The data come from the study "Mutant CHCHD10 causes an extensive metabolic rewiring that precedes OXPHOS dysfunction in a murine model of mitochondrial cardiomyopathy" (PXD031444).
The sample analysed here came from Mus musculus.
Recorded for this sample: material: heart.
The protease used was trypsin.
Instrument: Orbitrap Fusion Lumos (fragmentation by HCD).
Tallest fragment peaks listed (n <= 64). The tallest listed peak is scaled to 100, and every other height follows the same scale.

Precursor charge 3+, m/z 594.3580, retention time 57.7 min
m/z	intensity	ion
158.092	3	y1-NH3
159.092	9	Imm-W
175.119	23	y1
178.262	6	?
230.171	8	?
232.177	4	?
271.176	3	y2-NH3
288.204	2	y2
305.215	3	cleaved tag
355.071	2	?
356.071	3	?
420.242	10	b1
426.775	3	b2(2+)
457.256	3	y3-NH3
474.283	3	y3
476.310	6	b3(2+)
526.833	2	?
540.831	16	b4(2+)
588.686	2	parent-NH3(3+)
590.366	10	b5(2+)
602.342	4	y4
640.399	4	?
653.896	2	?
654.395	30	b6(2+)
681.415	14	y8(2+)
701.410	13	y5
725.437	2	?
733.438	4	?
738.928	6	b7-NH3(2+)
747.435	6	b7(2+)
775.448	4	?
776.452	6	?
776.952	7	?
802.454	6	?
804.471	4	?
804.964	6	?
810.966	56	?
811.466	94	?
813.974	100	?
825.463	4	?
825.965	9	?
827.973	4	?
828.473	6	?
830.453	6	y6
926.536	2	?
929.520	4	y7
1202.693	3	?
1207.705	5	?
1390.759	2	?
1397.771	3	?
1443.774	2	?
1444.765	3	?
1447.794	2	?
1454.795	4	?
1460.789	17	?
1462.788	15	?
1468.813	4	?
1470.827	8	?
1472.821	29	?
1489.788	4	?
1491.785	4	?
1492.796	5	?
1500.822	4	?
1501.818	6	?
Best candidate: [TMTpro]-DK[TMTpro]VEVQWLR
How sure: 0.99
PTMs: a TMTpro tag on the N-terminus and a TMTpro tag on K2
Mass error: +1.6 ppm
Intensity explained: 28%
Bond coverage: 8 of 8
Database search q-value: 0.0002
Protein: Titin (Ttn, A2ASS6)
Taxon: Mus musculus
Neutral mass: 1780.052 Da